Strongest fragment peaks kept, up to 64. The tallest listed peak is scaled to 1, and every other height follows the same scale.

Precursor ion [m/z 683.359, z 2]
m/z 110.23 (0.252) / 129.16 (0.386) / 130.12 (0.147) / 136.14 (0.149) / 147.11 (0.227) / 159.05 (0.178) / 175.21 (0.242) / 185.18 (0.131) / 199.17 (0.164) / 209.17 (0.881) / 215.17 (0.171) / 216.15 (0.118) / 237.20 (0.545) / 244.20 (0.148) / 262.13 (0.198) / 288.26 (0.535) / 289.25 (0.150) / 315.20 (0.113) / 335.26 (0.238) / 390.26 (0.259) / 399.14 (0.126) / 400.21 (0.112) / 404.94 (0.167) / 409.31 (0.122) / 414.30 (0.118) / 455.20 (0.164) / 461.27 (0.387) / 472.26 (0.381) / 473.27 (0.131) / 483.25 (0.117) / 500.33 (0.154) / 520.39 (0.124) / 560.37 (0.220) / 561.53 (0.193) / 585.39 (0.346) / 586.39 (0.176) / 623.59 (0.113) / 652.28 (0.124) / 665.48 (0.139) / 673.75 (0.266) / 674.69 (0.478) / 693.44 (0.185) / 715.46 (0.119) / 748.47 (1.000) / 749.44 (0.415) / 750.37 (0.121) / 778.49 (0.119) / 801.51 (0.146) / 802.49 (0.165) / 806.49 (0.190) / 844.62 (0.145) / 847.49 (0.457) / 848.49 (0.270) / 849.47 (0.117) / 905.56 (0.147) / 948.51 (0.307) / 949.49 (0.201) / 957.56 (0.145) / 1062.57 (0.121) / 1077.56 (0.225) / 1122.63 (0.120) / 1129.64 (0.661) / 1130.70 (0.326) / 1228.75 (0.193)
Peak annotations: 129.16 -> y1-18, 147.11 -> y1, 209.17 -> a2, 237.20 -> b2, 244.20 -> y2-18, 262.13 -> y2, 315.20 -> y3-18, 390.26 -> y4, 409.31 -> b4, 461.27 -> y5, 560.37 -> y6, 674.69 -> p-18^2+, 693.44 -> b7, 778.49 -> a8, 806.49 -> b8, 844.62 -> y9, 905.56 -> b9, 957.56 -> y10, 1129.64 -> y12, 1130.70 -> y12 isotope, 1228.75 -> y13
Ranked matches:
  HVGDLGNIVAGADK	secure, 99%
Modifications: none
Bond coverage: 10 of 13
Protein: Superoxide dismutase [Cu-Zn] (A0A913WXK9)
Protein positions: 77-90
Species: Exaiptasia diaphana

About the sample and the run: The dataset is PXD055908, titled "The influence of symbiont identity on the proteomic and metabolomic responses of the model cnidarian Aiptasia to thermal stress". The biological source of the sample is Exaiptasia diaphana. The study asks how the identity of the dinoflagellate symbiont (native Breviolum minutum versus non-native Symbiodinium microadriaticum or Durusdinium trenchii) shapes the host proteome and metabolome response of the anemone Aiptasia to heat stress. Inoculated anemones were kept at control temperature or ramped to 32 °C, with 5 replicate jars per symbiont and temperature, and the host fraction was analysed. Recorded for this sample: material: host tissue fraction (symbionts removed). Digestion was done with trypsin. Spectra were acquired by HCD fragmentation; the instrument was Orbitrap Fusion Lumos. Fragment m/z values are accurate only to about 0.5.